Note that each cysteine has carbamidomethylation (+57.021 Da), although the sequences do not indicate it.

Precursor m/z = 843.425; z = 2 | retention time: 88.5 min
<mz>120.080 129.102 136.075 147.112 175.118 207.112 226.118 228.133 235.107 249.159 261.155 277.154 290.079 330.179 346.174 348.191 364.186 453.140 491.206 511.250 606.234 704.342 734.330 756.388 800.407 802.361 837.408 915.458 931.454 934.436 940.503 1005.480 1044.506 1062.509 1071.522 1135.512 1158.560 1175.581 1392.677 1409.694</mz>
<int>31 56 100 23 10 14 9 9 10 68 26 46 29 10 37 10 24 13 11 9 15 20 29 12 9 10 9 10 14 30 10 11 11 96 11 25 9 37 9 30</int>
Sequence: YLSFIGASIKDDDNK
Probability: 0.99
Mods: none; Elemental formula: C75H116N18O26; Calculated monoisotopic mass: 1684.8308 Da; Share of listed intensity explained: 81%; Backbone bonds with an ion: 11 of 14; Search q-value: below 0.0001; Source protein: Dolichyl-diphosphooligosaccharide--protein glycosyltransferase subunit 1 (MEDL_18296, A0A8S3R481); Residues: 632-646; Protein's organism: Mytilus edulis; Measured neutral mass: 1684.835 Da
Ion assignments:
  147.112 y1
  261.155 y2
  491.206 y4
  606.234 y5
  734.330 y6
  934.436 y8
  1005.480 y9
  1062.509 y10
  1175.581 y11
  1409.694 y13
  277.154 b2
  364.186 b3
  511.250 b4
  129.102 y1-18
  1044.506 y10-18
  1158.560 y11-17
  1392.677 y13-17
  346.174 b3-18
  704.342 b13-18^2+
  249.159 a2
  207.112 SF-28 internal
  235.107 SF internal
  330.179 LSF-18 internal
  348.191 LSF internal
  120.080 imm F
  136.075 imm Y

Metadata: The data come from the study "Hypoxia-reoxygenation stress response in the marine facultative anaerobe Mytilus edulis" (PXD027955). Sample source (organism): Mytilus edulis. Recorded for this sample: material: digestive gland mitochondria; extract: phosphoprotein enrichment; treatment: normoxic control. Proteolysis was carried out with trypsin. Analysis was carried out on Q Exactive.